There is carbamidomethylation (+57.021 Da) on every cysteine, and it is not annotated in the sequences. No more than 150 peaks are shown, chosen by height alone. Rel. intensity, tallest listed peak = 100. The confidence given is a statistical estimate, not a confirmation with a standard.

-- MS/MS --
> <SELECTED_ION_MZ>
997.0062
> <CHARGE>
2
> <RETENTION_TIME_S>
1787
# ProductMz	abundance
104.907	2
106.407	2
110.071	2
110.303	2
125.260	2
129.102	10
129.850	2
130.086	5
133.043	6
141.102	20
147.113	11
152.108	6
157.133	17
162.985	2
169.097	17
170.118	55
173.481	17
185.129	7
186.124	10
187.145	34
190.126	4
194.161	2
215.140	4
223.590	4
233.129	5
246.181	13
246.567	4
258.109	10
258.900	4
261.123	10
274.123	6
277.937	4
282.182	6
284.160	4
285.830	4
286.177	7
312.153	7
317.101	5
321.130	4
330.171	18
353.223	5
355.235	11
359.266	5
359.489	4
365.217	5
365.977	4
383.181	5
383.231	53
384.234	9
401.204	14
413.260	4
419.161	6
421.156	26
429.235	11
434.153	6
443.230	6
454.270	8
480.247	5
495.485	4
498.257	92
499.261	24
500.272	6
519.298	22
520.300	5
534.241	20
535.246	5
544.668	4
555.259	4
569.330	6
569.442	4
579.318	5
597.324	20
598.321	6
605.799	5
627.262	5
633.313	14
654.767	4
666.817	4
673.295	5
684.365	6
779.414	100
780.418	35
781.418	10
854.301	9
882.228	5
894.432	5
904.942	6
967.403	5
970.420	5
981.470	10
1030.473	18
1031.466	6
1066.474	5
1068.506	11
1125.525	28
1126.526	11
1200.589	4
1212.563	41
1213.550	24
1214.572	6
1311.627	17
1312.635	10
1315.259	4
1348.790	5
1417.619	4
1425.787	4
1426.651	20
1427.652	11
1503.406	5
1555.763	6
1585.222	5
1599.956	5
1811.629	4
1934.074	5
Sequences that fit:
  ALPAK(+86.04)DVSGSSDPYCLVK (prob. 90%)
Chemical formula: C87H141N21O30S; Precursor mass error: +5.2 ppm; Bonds covered: 15 of 17; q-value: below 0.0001; From protein: RasGAP-activating-like protein 1 (Rasal1, Q9Z268); Species: Mus musculus; Order taken from the database: A1-L2, D6-V7
Peak assignments:
- 129.102: y1-H2O
- 130.086: y1-NH3
- 133.043: imm. C(cam)
- 147.113: y1
- 157.133: a2
- 185.129: b2
- 246.181: y2
- 282.182: b3
- 353.223: b4
- 359.266: y3
- 383.231: internal-PAK(+86.04)
- 384.234: internal-PAK(+86.04) isotope
- 401.204: internal-AK(+86.04)D
- 421.156: internal-PYC
- 429.235: internal-K(+86.04)DV
- 498.257: b10-NH3(2+)
- 500.272: internal-AK(+86.04)DV
- 519.298: y4
- 520.300: y4 isotope
- 534.241: internal-PYCL
- 535.246: internal-PYCL isotope
- 597.324: internal-PAK(+86.04)DV
- 598.321: internal-PAK(+86.04)DV isotope
- 779.414: y6
- 780.418: y6 isotope
- 781.418: y6 2nd isotope
- 894.432: y7
- 904.942: y16(2+)
- 981.470: y8
- 1068.506: y9
- 1125.525: y10
- 1126.526: y10 isotope
- 1212.563: y11
- 1311.627: b13
- 1312.635: b13 isotope
- 1426.651: y13
- 1427.652: y13 isotope

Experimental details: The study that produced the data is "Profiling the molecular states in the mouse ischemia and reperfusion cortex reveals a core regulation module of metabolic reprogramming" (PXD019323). The sample comes from Mus musculus. Digested with trypsin. Note that the data were acquired on Q Exactive Plus with HCD fragmentation.